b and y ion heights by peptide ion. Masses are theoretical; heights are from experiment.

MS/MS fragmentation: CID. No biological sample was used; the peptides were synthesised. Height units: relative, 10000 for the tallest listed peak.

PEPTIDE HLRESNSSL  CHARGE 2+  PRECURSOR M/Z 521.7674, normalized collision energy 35
219.134, 700 [y(2)+]
251.150, 2000 [b(2)+]
306.166, 200 [y(3)+]
369.188, 1400 [b(6)++]
407.251, 500 [b(3)+]
412.704, 6001 [b(7)++]
420.209, 200 [y(4)+]
456.220, 10000 [b(8)++]
507.241, 300 [y(5)+]
536.294, 400 [b(4)+]
623.326, 300 [b(5)+]
636.284, 200 [y(6)+]
737.369, 1400 [b(6)+]
792.385, 4099 [y(7)+]
824.401, 1000 [b(7)+]
905.469, 2100 [y(8)+]
911.433, 500 [b(8)+]

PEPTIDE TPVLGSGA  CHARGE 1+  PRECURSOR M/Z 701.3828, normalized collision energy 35
199.108, 200 [b(2)+]
234.108, 700 [y(3)+]
291.130, 500 [y(4)+]
298.176, 4900 [b(3)+]
404.214, 8999 [y(5)+]
411.260, 10000 [b(4)+]
468.282, 5000 [b(5)+]
503.282, 2300 [y(6)+]
555.314, 6001 [b(6)+]
600.335, 1600 [y(7)+]
612.335, 8701 [b(7)+]

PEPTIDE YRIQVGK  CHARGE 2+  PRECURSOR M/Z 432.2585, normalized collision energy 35
147.113, 1700 [y(1)+]
204.134, 4199 [y(2)+]
281.161, 400 [b(4)++]
303.203, 4299 [y(3)+]
320.172, 1801 [b(2)+]
330.695, 200 [b(5)++]
350.727, 500 [y(6)++]
359.206, 200 [b(6)++]
544.345, 2200 [y(5)+]
561.314, 5098 [b(4)+]
660.383, 8701 [b(5)+]
700.446, 400 [y(6)+]
717.404, 10000 [b(6)+]

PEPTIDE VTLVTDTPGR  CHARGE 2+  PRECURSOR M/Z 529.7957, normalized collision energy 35
175.119, 115 [y(1)+]
201.123, 2184 [b(2)+]
314.207, 804 [b(3)+]
329.193, 230 [y(3)+]
373.196, 345 [y(7)++]
413.276, 2413 [b(4)+]
429.738, 9771 [y(8)++]
430.241, 6895 [y(4)+]
480.261, 3218 [y(9)++]
514.324, 920 [b(5)+]
545.268, 230 [y(5)+]
629.350, 690 [b(6)+]
646.315, 690 [y(6)+]
730.398, 230 [b(7)+]
745.384, 10000 [y(7)+]
827.451, 230 [b(8)+]
858.468, 9082 [y(8)+]
884.472, 115 [b(9)+]
959.516, 920 [y(9)+]